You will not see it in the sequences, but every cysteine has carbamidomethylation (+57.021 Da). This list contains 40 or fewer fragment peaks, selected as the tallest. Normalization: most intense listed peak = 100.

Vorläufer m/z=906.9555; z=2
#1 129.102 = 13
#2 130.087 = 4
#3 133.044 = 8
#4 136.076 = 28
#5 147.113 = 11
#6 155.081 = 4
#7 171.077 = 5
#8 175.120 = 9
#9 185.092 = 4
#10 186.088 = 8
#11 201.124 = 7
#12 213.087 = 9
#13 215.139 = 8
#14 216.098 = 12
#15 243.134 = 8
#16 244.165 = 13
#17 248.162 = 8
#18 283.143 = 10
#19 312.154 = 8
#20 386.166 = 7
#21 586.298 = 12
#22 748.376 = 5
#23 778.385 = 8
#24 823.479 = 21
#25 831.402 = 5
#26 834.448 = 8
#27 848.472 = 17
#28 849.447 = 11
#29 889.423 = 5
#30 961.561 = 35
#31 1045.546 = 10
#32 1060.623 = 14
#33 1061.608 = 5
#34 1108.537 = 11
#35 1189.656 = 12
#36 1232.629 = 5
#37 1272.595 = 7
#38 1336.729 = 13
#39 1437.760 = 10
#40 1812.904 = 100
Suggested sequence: NTCTFEVLDATSLITK
Probability: 0.99
Close rivals: none found
PTMs: only the fixed ones
Molecular formula: C78H129N19O28S
Monoisotopic mass: 1811.8975 Da
Mass error: -0.6 ppm
Bond coverage: 9 of 15
Observed mass: 1811.896 Da
Peak annotations: 147.113 -> y1; 248.162 -> y2; 848.472 -> y8; 961.561 -> y9; 1060.623 -> y10; 1189.656 -> y11; 1336.729 -> y12; 1437.760 -> y13; 216.098 -> b2; 129.102 -> y1-H2O; 130.087 -> y1-NH3; 1812.904 -> precursor; 133.044 -> imm C(cam)

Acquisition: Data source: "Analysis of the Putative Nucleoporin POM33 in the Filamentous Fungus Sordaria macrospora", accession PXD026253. The biological source of the sample is Sordaria macrospora. Experimental condition: material: mycelium; medium: biomalt maize medium (BMM), liquid; time: 3 days growth; extract: anti-TagRFP-T pulldown, in-gel tryptic digest. The proteins underwent trypsin digestion. Spectra were acquired on Q Exactive HF. Peaks come from MaxQuant's processed lists, in which most multiply charged fragments are given as 1+.